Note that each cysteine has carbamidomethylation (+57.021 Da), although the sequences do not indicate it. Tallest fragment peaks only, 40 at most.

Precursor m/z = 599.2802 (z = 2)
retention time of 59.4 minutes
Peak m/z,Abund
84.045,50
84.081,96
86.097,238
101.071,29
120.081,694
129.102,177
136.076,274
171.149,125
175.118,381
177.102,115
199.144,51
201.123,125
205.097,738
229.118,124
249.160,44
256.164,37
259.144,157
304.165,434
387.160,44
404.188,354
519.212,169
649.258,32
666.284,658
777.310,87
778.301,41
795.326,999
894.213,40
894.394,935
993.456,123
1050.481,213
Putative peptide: FGVVEFDNDR (confident)
PTMs: none
Molecular formula: C53H76N14O18
Calculated monoisotopic mass: 1196.5462 Da
Precursor error: -0.3 ppm
Explained intensity: 86%
Cleavages seen: 8 of 9
Protein match: Glucose-1-phosphate thymidylyltransferase (rmlA, P95778)
Residues: 143-152
Organism: Streptococcus mutans
Neutral mass: 1196.546 Da
Order not fixed by the main ion series: N8-D9
What each peak is:
y1 175.118
y3 404.188
y4 519.212
y5 666.284
y6 795.326
y7 894.394
y8 993.456
y9 1050.481
b2 205.097
b3 304.165
y3-NH3 387.160
y5-NH3 649.258
y6-H2O 777.310
y6-NH3 778.301
a2 177.102
int(VV-CO) 171.149
int(VV) 199.144
int(VE-CO) 201.123
int(VE) 229.118
int(GVV) 256.164
immonium E-H2O 84.045
immonium F 120.081

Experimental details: In terms of species, the sample is from Streptococcus mutans serotype C. The sample: material: cytoplasmic membrane; medium: Terleckyj defined medium; genotype: sfp deletion. Proteins were digested with trypsin. Data acquired on Q Exactive HF.